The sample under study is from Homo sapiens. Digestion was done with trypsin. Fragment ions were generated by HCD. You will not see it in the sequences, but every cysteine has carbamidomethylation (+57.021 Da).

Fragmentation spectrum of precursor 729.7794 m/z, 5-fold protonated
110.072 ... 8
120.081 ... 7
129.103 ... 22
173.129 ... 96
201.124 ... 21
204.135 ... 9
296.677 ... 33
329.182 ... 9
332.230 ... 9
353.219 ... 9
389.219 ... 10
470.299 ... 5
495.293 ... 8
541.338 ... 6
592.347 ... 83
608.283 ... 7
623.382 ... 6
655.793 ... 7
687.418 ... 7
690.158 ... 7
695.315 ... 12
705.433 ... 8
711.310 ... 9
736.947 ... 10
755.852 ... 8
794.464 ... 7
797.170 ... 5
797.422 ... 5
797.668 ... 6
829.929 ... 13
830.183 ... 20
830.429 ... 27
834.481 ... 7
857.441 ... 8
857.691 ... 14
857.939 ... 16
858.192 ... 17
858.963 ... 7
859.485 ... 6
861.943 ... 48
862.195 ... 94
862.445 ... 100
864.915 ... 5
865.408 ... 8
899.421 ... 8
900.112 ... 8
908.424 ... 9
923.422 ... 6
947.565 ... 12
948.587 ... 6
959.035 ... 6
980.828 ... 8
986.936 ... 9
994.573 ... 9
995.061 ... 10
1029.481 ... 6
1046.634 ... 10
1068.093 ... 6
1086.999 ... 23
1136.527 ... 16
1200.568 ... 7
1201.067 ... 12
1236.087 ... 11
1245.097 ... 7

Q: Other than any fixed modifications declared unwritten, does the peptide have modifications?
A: The answer is no.

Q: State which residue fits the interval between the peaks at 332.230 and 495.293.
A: The match is tyrosine (Y): gap 163.063, residue mass 163.063.

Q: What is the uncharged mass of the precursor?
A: 3643.861 Da [(m/z − 1.00728) × 5].

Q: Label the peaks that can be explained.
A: y2 +GK at 204.135; y3 +K at 332.230; y4 +Y at 495.293; y5 +P at 592.347; y5²⁺ at 296.677; y6 +I at 705.433; y6²⁺ at 353.219; y7 +E at 834.481; y8 +L at 947.565; y9 +V at 1046.634; y11²⁺ +AK at 623.382; y12²⁺ +Q at 687.418; y13²⁺ +V at 736.947; y14²⁺ +D at 794.464; y17²⁺ +SLE at 959.035; y18²⁺ +A at 994.573; y19²⁺ +F at 1068.093; b2 +SI at 201.124; b3 +Q at 329.182; b12²⁺ at 755.852; b14²⁺ +FA at 864.915; b15²⁺ +S at 908.424; b17²⁺ +LE at 1029.481; b18²⁺ +D at 1086.999; b19²⁺ +V at 1136.527; b20²⁺ +Q at 1200.568; b21²⁺ +A at 1236.087; b23³⁺ +KV at 900.112; b25³⁺ +LE at 980.828; y1-H2O at 129.103; b15-H2O²⁺ at 899.421; a2 at 173.129; internal PYK at 389.219; internal KVLE at 470.299; Imm-H at 110.072; Imm-F at 120.081; b20²⁺ M+1 at 1201.067

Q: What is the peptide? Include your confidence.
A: SIQMMRQYTSFHFASLEDVQAKVLEIPYKGK (0.99)

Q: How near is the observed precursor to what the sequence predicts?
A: With a calculated m/z of 729.7779, the error comes to +2.1 ppm.

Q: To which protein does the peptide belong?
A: Serpin B3 (SERPINB3, P29508), residues 209 to 239.